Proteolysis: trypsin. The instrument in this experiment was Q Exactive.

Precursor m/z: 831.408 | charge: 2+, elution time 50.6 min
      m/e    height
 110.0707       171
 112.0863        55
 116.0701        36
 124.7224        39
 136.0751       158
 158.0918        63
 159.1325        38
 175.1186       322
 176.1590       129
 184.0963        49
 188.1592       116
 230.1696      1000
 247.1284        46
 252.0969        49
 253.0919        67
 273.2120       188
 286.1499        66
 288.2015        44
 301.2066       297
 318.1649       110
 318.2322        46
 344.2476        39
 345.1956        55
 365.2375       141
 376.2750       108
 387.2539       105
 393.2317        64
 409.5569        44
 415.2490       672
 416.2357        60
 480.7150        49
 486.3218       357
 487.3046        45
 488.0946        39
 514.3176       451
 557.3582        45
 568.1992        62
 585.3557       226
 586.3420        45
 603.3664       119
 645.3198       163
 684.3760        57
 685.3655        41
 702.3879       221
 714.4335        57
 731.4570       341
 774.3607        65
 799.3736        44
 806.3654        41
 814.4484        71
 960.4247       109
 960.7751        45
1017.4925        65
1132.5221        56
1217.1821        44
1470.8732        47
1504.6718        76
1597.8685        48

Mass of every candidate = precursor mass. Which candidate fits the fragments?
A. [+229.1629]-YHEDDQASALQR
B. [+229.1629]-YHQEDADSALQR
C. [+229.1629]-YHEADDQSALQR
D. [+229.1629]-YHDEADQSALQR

Answer: D
Totals of matched b and y ions: 5 for A, 4 for B, 7 for C and 9 for D.

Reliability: near certain
Peak identities:
175.1186,y1
702.3879,y6
1017.4925,y9
1132.5221,y10
393.2317,b1
645.3198,b3
774.3607,b4
960.4247,b6
480.7150,b6++
158.0918,y1-NH3
286.1499,y2-NH3
684.3760,y6-H2O
685.3655,y6-NH3
365.2375,a1
110.0707,H immonium
112.0863,R-NH3 immonium
136.0751,Y immonium
230.1696,cleaved tag